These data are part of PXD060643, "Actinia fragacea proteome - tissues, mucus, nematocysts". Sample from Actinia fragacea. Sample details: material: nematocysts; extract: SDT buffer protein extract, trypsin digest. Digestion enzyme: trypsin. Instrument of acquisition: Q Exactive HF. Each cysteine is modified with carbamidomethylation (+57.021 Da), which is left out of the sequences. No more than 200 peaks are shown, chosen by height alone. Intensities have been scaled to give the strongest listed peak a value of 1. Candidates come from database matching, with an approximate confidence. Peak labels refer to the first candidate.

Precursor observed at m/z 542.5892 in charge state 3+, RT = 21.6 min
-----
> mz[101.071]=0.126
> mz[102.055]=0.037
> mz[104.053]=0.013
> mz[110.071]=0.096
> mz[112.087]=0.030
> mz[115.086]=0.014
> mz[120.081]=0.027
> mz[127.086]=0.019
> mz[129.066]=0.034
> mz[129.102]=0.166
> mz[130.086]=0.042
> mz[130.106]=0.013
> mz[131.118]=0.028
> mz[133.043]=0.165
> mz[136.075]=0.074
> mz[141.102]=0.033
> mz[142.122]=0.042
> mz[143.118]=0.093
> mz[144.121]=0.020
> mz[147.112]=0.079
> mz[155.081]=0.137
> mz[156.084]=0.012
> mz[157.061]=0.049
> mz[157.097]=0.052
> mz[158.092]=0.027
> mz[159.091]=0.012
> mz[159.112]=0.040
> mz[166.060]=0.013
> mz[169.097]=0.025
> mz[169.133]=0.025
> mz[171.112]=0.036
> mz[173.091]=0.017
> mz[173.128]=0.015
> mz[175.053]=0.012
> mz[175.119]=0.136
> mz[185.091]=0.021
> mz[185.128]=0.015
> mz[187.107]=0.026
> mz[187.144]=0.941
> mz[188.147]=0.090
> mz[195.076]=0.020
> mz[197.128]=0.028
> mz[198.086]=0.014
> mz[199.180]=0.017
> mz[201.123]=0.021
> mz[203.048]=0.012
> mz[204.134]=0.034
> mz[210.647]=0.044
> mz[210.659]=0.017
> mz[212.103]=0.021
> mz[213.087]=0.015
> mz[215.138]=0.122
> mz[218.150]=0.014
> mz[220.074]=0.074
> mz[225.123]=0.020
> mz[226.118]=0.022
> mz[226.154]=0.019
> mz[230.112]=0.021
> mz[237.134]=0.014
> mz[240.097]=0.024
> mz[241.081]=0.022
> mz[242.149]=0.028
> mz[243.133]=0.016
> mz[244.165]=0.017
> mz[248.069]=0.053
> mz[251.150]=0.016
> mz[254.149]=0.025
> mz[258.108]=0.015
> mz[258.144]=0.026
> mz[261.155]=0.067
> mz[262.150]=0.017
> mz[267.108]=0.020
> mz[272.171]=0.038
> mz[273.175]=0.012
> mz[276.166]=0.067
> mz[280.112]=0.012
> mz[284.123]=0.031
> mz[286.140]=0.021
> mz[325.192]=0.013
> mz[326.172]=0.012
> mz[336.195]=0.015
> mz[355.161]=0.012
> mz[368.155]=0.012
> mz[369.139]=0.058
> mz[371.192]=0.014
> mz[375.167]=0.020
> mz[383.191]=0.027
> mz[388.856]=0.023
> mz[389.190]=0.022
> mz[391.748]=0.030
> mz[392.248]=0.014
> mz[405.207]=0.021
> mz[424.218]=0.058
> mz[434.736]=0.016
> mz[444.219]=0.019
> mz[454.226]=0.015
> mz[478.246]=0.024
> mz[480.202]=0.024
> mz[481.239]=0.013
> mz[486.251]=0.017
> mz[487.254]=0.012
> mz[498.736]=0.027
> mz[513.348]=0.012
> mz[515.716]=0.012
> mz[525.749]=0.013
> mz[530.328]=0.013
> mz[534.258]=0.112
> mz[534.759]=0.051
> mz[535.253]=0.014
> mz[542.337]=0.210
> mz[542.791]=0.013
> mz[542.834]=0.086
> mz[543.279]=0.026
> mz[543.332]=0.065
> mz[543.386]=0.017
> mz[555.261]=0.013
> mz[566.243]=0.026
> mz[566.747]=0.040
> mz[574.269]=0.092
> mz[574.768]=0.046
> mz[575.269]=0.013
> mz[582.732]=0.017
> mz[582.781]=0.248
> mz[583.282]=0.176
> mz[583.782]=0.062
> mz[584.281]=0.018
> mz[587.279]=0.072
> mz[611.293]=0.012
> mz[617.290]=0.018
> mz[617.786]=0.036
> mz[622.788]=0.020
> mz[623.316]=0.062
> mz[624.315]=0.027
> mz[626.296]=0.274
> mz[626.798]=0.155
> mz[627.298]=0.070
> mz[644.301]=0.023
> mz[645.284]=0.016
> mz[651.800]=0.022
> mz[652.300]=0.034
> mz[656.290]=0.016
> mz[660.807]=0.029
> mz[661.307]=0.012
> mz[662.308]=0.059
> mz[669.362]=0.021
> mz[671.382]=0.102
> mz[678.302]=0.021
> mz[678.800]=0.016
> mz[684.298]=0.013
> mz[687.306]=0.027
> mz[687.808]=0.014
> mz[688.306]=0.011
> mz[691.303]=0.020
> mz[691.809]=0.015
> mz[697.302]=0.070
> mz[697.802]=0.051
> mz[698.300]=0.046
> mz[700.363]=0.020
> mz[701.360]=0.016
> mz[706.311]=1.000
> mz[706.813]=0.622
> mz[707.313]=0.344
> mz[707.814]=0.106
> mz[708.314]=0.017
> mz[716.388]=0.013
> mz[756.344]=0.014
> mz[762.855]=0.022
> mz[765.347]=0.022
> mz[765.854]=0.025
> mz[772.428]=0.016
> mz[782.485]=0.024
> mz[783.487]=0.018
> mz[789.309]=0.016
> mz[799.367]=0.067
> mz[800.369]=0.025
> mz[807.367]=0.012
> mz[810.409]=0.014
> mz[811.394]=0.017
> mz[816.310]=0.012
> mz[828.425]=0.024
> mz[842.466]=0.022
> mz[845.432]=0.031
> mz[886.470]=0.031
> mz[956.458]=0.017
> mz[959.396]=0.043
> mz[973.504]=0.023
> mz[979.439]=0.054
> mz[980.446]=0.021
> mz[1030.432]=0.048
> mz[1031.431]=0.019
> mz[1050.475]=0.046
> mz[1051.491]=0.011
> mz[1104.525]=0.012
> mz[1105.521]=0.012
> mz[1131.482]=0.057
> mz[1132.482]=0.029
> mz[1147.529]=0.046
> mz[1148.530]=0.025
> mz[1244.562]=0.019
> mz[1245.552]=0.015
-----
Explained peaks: 175.119 y1 | 262.150 y2 | 623.316 y5 | 498.736 y8^2 | 534.258 y9^2 | 582.781 y10^2 | 626.296 y11^2 | 706.311 y12^2 | 762.855 y13^2 | 215.138 b2 | 375.167 b3 | 687.306 b7 | 158.092 y1-NH3 | 979.439 y8-NH3 | 1050.475 y9-NH3 | 1147.529 y10-NH3 | 574.269 y10-NH3^2 | 617.290 y11-H2O^2 | 617.786 y11-NH3^2 | 697.302 y12-H2O^2 | 197.128 b2-H2O | 187.144 a2 | 101.071 internal AG-CO | 129.066 internal AG | 141.102 internal PA-CO | 157.097 internal SP-CO | 169.097 internal PA | 185.091 internal SP | 220.074 internal CS-CO | 226.118 internal PAG | 248.069 internal CS | 112.087 Imm-R-NH3 | 133.043 Imm-C(cam) | 136.075 Imm-Y | 188.147 a2 isotope | 534.759 y9^2 isotope | 574.768 y10-NH3^2 isotope | 575.269 y10-NH3^2 2nd isotope | 583.282 y10^2 isotope | 583.782 y10^2 2nd isotope | 584.281 y10^2 3rd isotope | 624.315 y5 isotope | 626.798 y11^2 isotope | 627.298 y11^2 2nd isotope | 688.306 b7 isotope | 697.802 y12-H2O^2 isotope | 698.300 y12-H2O^2 2nd isotope | 706.813 y12^2 isotope | 707.313 y12^2 2nd isotope | 707.814 y12^2 3rd isotope | 980.446 y8-NH3 isotope | 1148.530 y10-NH3 isotope
Proposed peptide: TICSPAGCRPTYSR - 0.99
Share of listed intensity explained: 59% | Backbone bonds with an ion: 10 of 13 | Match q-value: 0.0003 | Observed mass: 1624.746 Da | Residues whose order the peaks leave open: C8-R9, P10-Y12